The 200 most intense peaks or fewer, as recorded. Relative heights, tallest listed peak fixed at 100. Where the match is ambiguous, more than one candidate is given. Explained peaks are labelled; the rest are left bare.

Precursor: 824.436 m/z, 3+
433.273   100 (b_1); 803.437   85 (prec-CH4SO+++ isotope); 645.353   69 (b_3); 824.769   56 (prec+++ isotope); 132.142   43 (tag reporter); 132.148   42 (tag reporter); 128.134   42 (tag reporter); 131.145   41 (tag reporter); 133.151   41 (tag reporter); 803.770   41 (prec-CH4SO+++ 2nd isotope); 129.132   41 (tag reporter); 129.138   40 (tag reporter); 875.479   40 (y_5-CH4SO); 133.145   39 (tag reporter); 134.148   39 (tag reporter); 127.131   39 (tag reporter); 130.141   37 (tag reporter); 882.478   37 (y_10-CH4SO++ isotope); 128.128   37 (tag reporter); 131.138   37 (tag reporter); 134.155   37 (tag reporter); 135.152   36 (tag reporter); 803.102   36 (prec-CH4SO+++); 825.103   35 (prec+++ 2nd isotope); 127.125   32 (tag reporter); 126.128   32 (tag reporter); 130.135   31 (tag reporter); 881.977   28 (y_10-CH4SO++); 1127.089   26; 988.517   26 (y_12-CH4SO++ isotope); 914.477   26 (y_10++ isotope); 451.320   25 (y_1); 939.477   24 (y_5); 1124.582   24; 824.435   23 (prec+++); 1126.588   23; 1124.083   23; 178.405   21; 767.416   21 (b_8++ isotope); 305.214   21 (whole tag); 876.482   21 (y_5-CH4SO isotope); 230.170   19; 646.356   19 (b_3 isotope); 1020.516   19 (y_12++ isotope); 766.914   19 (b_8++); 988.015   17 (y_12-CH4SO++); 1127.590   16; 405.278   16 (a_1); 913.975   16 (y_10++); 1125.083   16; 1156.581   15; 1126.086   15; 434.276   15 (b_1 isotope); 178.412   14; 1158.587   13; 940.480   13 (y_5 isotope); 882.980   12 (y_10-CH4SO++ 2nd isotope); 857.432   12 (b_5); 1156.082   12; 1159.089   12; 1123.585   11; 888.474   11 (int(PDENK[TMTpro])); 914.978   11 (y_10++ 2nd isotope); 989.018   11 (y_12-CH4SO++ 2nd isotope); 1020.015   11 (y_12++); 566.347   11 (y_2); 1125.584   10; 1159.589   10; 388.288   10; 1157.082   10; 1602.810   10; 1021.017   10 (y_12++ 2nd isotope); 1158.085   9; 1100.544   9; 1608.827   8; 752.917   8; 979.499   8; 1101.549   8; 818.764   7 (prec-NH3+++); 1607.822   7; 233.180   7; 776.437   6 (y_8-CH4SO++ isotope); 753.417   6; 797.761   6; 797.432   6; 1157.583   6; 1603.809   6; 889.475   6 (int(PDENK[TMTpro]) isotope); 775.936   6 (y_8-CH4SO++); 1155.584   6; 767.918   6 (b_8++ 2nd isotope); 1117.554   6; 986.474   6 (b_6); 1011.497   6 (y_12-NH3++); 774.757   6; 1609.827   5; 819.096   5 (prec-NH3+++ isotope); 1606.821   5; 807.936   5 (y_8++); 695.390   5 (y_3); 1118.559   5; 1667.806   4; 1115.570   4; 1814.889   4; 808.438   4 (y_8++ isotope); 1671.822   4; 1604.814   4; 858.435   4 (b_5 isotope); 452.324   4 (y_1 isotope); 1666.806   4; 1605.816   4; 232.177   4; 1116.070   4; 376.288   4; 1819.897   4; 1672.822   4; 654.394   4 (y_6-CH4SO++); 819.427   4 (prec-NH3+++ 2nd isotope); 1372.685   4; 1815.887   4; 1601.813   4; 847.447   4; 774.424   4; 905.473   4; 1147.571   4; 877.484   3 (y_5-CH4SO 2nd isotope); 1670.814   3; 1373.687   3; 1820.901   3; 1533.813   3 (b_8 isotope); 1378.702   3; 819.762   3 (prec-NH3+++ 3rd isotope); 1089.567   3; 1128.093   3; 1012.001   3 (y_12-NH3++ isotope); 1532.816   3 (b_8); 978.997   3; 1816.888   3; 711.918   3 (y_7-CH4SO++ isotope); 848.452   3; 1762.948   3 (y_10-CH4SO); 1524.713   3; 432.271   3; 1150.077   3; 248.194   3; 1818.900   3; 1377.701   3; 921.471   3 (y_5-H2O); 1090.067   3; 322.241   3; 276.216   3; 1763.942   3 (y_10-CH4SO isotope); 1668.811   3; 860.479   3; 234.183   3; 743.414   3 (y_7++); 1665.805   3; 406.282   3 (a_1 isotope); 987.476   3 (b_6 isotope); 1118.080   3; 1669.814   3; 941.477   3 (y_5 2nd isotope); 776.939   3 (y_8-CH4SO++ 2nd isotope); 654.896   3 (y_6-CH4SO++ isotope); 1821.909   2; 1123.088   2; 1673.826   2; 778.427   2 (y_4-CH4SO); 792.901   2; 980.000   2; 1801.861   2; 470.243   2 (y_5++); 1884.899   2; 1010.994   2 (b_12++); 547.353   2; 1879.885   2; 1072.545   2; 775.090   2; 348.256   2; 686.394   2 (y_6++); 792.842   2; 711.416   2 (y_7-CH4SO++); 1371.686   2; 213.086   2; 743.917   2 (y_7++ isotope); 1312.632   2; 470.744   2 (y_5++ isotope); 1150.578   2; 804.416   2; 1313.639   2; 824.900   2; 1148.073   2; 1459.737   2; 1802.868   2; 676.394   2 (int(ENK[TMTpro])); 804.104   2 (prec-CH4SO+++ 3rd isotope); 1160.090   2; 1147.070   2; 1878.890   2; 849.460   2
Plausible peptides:
1) [TMTpro]-QPDPDENK[TMTpro]PM[Oxidation]EDK[TMTpro] (firm, 99%)
Mods: a TMTpro tag on the N-terminus, a TMTpro tag on K8, oxidation on M10 and a TMTpro tag on K13; Molecular formula: C87[13C]21H174N20[15N]6O36S; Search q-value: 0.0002; From protein: Calpastatin (CAST, P20810); Protein positions: 582-594; Precursor neutral mass: 2470.286 Da

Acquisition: Species sampled: Homo sapiens. Sample conditions: strain: HCT116; material: cell lysate; extract: soluble fraction after 48-58 °C heat gradient; multiplexed treatments: water control, O-acetyl-ADP-ribose, ADP-ribose, nicotinamide, NAD, AMP (1 mM each). Peptides were produced with trypsin as the protease. The instrument was Orbitrap Fusion Lumos, and the fragmentation method was HCD.